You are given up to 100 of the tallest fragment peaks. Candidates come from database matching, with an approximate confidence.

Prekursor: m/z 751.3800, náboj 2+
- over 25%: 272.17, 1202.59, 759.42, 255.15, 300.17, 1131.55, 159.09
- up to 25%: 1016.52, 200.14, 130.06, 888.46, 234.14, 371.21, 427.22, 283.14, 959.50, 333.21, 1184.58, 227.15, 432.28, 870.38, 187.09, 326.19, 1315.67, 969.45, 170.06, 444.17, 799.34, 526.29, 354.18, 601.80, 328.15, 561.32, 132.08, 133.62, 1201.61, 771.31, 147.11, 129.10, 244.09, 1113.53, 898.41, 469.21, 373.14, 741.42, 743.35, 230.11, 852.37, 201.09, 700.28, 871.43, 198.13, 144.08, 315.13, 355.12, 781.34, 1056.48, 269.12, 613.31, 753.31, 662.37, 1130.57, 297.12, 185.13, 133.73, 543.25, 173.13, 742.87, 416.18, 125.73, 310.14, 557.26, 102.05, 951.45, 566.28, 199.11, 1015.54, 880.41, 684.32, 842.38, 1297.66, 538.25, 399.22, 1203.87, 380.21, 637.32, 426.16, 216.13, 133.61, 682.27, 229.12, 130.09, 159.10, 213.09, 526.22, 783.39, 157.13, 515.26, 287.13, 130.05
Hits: {"WLAN[+0.9840]GAQ[+0.9840]PTEVVSK": 0.99}
Chemical formula: C67H104N16O23
Theoretical neutral mass: 1500.7460 Da
Backbone bonds with an ion: 13 of 13
Protein: Small ribosomal subunit protein bS16 (rpsP, A0ABX6J5R7)
Location: 59-72
Species: Blautia producta
Observed mass: 1500.745 Da
Stretches of unproven order: none
Peak assignments:
| m/z | ion |
|---|---|
| 102.05 | imm. E |
| 129.10 | y1-H2O |
| 130.09 | y1-NH3 |
| 147.11 | y1 |
| 157.13 | int. LA-CO |
| 159.09 | imm. W |
| 185.13 | int. LA |
| 199.11 | int. PT |
| 201.09 | int. AQ[+0.9840] |
| 216.13 | y2-H2O |
| 229.12 | int. EV |
| 234.14 | y2 |
| 244.09 | int. AN[+0.9840]G |
| 272.17 | a2 |
| 300.17 | b2 |
| 310.14 | int. Q[+0.9840]PT-H2O |
| 315.13 | int. AN[+0.9840]GA |
| 328.15 | int. Q[+0.9840]PT |
| 333.21 | y3 |
| 371.21 | b3 |
| 373.14 | int. N[+0.9840]GAQ[+0.9840] |
| 380.21 | y7 2+ |
| 427.22 | int. PTEV |
| 432.28 | y4 |
| 469.21 | b4-NH3 |
| 515.26 | a5 |
| 543.25 | b5 |
| 561.32 | y5 |
| 566.28 | y11 2+ |
| 601.80 | y12 2+ |
| 613.31 | int. PTEVVS |
| 662.37 | y6 |
| 741.42 | y7-H2O |
| 742.87 | parent-NH3 2+ |
| 759.42 | y7 |
| 871.43 | y8-NH3 |
| 888.46 | y8 |
| 959.50 | y9 |
| 1016.52 | y10 |
| 1113.53 | y11-H2O |
| 1131.55 | y11 |
| 1184.58 | y12-H2O |
| 1202.59 | y12 |
| 1297.66 | y13-H2O |
| 1315.67 | y13 |

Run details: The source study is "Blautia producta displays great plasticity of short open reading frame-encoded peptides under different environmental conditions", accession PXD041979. The material is from Blautia producta ATCC 27340 = DSM 2950. Experimental condition: strain: DSM 2950; genome: CP039126; material: cells; time: exponential phase; medium: YCFA; extract: low-molecular-weight fraction, basic depletion (ACN/TEAB). The enzyme used for digestion was trypsin. Fragmentation by HCD.